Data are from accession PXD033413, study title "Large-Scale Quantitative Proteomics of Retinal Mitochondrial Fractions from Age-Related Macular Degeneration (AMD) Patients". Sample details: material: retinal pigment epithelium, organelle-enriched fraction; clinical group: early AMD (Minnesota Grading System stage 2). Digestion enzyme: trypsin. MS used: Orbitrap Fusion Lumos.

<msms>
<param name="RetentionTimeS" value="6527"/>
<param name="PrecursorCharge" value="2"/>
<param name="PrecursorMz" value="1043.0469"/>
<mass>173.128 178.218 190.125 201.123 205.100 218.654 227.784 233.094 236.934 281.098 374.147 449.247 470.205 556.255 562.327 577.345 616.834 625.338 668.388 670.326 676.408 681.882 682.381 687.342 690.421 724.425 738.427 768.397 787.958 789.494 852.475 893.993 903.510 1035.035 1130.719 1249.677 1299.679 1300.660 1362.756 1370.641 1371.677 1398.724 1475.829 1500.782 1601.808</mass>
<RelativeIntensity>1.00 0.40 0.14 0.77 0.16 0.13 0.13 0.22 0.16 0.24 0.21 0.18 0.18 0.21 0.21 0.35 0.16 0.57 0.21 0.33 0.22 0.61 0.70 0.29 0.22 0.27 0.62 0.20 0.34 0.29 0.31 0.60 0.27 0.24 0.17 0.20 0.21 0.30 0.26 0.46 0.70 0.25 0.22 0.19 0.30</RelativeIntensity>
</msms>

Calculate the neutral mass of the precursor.
By the relation M = (m/z − 1.00728) × 2, M is 2084.079 Da.

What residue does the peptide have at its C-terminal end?
Methionine, i.e. M.

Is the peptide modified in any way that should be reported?
Negative.

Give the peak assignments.
y(2)+ +MM (281.10), y(11)+ (1299.68), y(12)+ +V (1398.72), b(2)+ +TV (201.12), b(7)+ (687.34), b(12)+ (1249.68), b(12)++ (625.34), b(13)+ +I (1362.76), b(13)++ (681.88), b(14)+ +I (1475.83), b(14)++ (738.43), b(15)++ +V (787.96), b(16)++ +E (852.48), b(6)-H2O+ (556.26), b(7)-NH3+ (670.33), b(8)-H2O+ (768.40), b(9)-NH3++ (449.25), b(12)-NH3++ (616.83), b(17)-H2O++ (893.99), a(2)+ (173.13), internal-TM-CO (205.10), internal-TM (233.09), internal-MNGA (374.15), b(13)++ 13C (682.38)

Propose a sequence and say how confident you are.
1. TVMNGALVKPTHIIVETMM | 99%